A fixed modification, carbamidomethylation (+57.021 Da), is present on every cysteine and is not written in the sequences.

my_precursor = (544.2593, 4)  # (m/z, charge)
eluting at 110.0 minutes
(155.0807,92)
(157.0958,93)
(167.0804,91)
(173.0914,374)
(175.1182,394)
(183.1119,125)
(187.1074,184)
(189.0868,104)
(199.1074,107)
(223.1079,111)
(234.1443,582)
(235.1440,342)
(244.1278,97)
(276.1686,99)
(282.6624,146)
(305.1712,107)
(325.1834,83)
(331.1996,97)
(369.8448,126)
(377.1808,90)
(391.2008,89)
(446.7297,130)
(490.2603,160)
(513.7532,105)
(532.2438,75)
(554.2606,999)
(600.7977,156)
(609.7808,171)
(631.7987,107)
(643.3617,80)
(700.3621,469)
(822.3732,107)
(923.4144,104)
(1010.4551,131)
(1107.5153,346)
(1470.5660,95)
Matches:
#1 FKDVFETAEPSTSEKDESK: 90%
Mods: none | Formula: C94H144N22O37 | Precursor error: +0.8 ppm | Intensity explained: 52% | Bonds covered: 8 of 18 | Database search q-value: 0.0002 | Protein: RanBD1 domain-containing protein (TRIADDRAFT_6846, B3RJL7) | Location: 128-146
Matched peaks: 173.09 y3-H2O++ | 189.09 internal-ST | 234.14 y2+ | 244.13 internal-KD | 276.17 b2+ | 369.84 y10+++ | 391.20 b3+ | 490.26 b4+ | 554.26 y10++ | 609.78 y11-H2O++ | 822.37 y7+ | 923.41 y8+ | 1010.46 y9+ | 1107.52 y10+

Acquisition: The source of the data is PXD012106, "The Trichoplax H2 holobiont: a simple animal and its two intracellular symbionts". The origin of the sample is Trichoplax sp. H2. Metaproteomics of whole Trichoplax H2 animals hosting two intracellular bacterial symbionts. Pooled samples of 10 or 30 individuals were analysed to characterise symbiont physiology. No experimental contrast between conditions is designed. Recorded for this sample: material: whole animals. The peptides come from proteins digested with trypsin. Run on Q Exactive, fragmented with HCD.